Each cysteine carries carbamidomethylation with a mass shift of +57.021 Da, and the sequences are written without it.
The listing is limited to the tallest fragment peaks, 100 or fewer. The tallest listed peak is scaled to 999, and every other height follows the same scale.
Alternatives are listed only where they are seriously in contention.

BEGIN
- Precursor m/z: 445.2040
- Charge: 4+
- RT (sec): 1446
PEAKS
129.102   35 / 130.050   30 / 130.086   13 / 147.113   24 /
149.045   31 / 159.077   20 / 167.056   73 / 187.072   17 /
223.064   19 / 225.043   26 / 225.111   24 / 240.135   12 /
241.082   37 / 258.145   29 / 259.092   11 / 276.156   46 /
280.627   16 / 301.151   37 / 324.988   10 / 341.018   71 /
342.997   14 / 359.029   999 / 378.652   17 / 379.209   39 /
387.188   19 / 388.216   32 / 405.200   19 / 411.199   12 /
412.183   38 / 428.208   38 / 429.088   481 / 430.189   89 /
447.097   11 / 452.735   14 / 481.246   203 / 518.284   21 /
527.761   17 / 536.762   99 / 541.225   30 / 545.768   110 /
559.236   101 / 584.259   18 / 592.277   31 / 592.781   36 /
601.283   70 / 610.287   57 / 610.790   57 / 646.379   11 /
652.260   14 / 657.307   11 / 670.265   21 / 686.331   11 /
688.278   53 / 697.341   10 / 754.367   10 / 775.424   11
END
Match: KGDEEEEGEEKLEEK, probability 99%
Modified residues: none
Error: -1.8 ppm
Matched intensity: 38%
Bonds covered: 12 of 14
Precursor neutral mass: 1776.787 Da
Order not shown by the fragments: K1-D3
Marked peaks: y1-18 at 129.102, y1-17 at 130.086, y1 at 147.113, y2-18 at 258.145, y2 at 276.156, b3 at 301.151, y6-18^2+ at 379.209, y3-18 at 387.188, y6^2+ at 388.216, y3 at 405.200, b4-18 at 412.183, b4 at 430.189, y7^2+ at 452.735, y8^2+ at 481.246, y4 at 518.284, y9-18^2+ at 536.762, b5-18 at 541.225, y9^2+ at 545.768, b5 at 559.236, y10-18^2+ at 601.283, y10^2+ at 610.287, y10^2+ M+1 at 610.790, y5 at 646.379, b6-18 at 670.265, b6 at 688.278, y6 at 775.424

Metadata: The sample is from Homo sapiens. These are HCD spectra.